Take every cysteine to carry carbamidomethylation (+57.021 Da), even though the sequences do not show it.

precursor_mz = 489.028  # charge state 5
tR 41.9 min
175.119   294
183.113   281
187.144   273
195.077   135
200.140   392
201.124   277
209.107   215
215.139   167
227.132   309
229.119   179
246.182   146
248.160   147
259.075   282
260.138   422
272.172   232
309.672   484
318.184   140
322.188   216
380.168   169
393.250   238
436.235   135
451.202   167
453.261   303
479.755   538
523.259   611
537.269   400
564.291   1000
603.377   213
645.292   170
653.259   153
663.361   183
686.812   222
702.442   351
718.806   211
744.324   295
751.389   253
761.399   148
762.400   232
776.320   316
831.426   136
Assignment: LAHGGQVNLDM[Oxidation]EDHRDEDFVK (firm)
Modified residues: oxidation on M11; Chemical formula: C102H157N31O37S; Bond coverage: 10 of 20; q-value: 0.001; Protein match: NSFL1 cofactor p47 (NSFL1C, Q9UNZ2); Residues: 225-245; Observed mass: 2440.104 Da
Identified fragments: 564.291: b6, 523.259: y8^2, 776.320: y12^2, 744.324: y12-CH4SO^2, 393.250: y3, 686.812: y11-CH4SO^2, 322.188: b3, 718.806: y11^2, 663.361: b7, 645.292: y10^2, 380.168: internal-HGGQ, 246.182: y2, 436.235: b5

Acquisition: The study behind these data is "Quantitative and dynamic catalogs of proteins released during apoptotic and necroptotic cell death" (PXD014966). The origin of the sample is Homo sapiens. The sample: time: 7 h; method: label-free. Proteins were cut into peptides with trypsin. The technique used to fragment the peptides was HCD.